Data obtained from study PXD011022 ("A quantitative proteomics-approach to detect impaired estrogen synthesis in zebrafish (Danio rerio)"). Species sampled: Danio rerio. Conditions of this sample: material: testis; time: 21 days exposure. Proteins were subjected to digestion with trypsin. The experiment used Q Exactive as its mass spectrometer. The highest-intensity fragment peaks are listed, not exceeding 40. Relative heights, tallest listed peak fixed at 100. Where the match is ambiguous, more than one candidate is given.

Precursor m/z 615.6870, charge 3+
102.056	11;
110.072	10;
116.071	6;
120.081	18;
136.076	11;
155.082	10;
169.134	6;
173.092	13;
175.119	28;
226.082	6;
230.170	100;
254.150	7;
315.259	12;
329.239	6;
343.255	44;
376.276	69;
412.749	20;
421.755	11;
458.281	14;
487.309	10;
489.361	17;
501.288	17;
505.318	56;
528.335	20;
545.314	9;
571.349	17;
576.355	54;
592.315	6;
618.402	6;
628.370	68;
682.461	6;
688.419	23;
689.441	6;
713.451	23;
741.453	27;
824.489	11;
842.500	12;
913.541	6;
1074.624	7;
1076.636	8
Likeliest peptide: (tmt)-LPMGITAENLAEK(tmt) (prob. 0.99)
Modified residues: a TMT 6/10/11-plex tag on the N-terminus and a TMT 6/10/11-plex tag on K13
Monoisotopic mass: 1844.0483 Da
Explained intensity: 65%
Bond coverage: 10 of 12
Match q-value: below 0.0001
Measured neutral mass: 1844.039 Da
Assigned peaks:
* 102.06 = imm E
* 155.08 = internal TA-H2O
* 173.09 = internal TA
* 230.17 = whole tag
* 315.26 = a1
* 343.26 = b1
* 376.28 = y1
* 487.31 = y2-H2O
* 505.32 = y2
* 571.35 = b3
* 576.36 = y3
* 628.37 = b4
* 689.44 = y4
* 741.45 = b5
* 824.49 = b6-H2O
* 842.50 = b6
* 913.54 = b7